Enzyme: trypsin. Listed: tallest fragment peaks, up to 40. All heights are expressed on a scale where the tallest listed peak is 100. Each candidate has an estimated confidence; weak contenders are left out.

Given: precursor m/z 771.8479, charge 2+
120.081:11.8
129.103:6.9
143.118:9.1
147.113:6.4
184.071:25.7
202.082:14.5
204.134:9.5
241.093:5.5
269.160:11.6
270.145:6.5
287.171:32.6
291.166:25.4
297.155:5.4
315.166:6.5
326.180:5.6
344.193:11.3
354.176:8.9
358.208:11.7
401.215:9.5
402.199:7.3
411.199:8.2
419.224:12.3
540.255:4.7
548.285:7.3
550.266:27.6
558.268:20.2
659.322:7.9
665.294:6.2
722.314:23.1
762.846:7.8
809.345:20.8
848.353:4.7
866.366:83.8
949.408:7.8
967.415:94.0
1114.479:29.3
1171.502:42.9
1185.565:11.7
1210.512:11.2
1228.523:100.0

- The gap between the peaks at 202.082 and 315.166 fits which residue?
  They sit 113.084 apart, and that matches leucine or isoleucine (L/I) (residue mass 113.084).

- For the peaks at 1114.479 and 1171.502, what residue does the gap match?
  The difference is 57.023, which corresponds to glycine (G), residue mass 57.021.

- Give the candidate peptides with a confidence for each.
  GSGLGGFTGSGDMQSGK - very high, 99%

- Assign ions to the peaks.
  120.08: imm(F)
129.10: y1-H2O
147.11: y1
184.07: b3-H2O
202.08: b3
204.13: y2
287.17: a4
291.17: y3
297.16: b4-H2O
315.17: b4
354.18: b5-H2O
401.22: y4-H2O
402.20: y4-NH3
411.20: b6-H2O
419.22: y4
550.27: y5
558.27: b7-H2O
665.29: y6
722.31: y7
762.85: precursor-H2O++
809.35: y8
848.35: y9-H2O
866.37: y9
949.41: y10-H2O
967.42: y10
1114.48: y11
1171.50: y12
1210.51: y13-H2O
1228.52: y13

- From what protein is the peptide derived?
  SAC domain-containing protein (SMACR_01583, A0A8S9A2D9), residues 255 to 271.

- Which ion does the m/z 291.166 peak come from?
  Assignment for m/z 291.166: y3, i.e. the last 3 residues (SGK), charge 1+.

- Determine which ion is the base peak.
  m/z 1228.523 is y13: the last 13 residues (GGFTGSGDMQSGK), charge 1+.